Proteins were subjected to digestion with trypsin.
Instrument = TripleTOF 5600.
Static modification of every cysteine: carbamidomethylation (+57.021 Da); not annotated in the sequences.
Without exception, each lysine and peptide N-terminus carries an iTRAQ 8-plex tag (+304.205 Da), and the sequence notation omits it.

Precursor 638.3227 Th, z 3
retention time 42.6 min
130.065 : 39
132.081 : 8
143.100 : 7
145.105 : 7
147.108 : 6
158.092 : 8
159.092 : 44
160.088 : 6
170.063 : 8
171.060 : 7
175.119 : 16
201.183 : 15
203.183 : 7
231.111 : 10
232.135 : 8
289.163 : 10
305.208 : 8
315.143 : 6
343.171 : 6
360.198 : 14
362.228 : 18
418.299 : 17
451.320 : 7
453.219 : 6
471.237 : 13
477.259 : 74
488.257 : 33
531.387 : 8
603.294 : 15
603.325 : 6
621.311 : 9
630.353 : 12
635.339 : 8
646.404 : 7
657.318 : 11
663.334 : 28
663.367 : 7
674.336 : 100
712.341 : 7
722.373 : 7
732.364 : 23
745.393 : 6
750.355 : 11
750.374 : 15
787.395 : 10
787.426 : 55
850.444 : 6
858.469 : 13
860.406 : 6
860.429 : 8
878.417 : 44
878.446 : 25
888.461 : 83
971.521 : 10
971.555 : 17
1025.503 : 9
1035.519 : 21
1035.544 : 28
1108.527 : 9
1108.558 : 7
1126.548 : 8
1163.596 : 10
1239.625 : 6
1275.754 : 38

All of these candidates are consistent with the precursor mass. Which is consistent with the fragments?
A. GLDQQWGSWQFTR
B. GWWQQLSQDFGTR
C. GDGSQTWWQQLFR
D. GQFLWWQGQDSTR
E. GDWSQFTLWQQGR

The answer is GDWSQFTLWQQGR, option E.

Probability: 0.99
Fragment annotation:
m/z 158.092: y1-NH3+
m/z 159.092: W immonium
m/z 175.119: y1+
m/z 315.143: int. WQ
m/z 343.171: y3-NH3+
m/z 360.198: y3+
m/z 362.228: b1+
m/z 471.237: y4-NH3+
m/z 477.259: b2+
m/z 488.257: y4+
m/z 635.339: a3+
m/z 657.318: y5-NH3+
m/z 663.334: b3+
m/z 674.336: y5+
m/z 722.373: a4+
m/z 732.364: b4-H2O+
m/z 750.374: b4+
m/z 787.426: y6+
m/z 860.429: b5-H2O+
m/z 878.417: b5+
m/z 888.461: y7+
m/z 1025.503: b6+
m/z 1035.544: y8+
m/z 1108.527: b7-H2O+
m/z 1126.548: b7+
m/z 1163.596: y9+
m/z 1239.625: b8+